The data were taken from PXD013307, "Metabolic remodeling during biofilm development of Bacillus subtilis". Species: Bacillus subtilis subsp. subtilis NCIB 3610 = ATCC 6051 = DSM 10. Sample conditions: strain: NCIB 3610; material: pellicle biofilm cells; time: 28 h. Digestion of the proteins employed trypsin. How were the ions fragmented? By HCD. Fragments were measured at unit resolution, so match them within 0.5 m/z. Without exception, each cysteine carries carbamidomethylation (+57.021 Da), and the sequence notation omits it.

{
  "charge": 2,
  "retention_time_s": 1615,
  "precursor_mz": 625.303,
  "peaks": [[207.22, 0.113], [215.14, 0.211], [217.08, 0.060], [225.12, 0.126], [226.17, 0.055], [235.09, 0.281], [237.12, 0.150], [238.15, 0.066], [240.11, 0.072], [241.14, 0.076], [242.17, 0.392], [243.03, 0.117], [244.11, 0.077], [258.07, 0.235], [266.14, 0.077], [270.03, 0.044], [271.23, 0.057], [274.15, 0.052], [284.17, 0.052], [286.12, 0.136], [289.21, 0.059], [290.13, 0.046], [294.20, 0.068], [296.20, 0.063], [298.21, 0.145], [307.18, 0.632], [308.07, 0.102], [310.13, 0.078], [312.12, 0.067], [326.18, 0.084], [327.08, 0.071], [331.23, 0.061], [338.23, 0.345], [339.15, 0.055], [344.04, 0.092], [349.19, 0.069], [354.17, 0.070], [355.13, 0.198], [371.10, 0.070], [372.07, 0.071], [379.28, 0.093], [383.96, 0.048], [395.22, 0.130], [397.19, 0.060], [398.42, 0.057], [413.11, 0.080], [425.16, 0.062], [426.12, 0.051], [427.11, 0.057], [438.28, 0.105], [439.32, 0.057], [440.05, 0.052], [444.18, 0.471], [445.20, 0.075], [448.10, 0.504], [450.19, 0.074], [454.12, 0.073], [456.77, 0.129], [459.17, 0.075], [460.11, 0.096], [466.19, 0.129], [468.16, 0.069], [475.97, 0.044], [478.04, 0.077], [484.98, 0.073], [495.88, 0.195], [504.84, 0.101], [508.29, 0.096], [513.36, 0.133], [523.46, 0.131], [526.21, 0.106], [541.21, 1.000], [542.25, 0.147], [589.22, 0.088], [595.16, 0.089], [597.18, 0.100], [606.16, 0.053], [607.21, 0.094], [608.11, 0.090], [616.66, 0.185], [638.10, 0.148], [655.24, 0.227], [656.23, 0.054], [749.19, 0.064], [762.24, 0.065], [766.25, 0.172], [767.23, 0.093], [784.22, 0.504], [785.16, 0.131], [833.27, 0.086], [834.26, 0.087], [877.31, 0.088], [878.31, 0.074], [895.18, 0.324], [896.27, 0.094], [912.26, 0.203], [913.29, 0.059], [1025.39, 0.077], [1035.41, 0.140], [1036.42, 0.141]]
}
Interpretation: (-17.03)-QILQENPHCK [0.99]
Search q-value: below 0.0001
From protein: Transcriptional regulatory protein ComA (comA, P14204)
Residues: 70-79
Organism: Bacillus subtilis
Matched peaks: 225.12 is b2, 307.18 is y2, 310.13 is a3, 338.23 is b3, 427.11 is y3-NH3, 438.28 is a4, 444.18 is y3, 445.20 is y3 M+1, 448.10 is b4-H2O, 456.77 is y7++, 466.19 is b4, 513.36 is y8++, 541.21 is y4, 542.25 is y4 M+1, 595.16 is b5, 655.24 is y5, 656.23 is y5 M+1, 766.25 is y6-H2O, 767.23 is y6-H2O M+1, 784.22 is y6, 785.16 is y6 M+1, 912.26 is y7, 913.29 is y7 M+1, 1025.39 is y8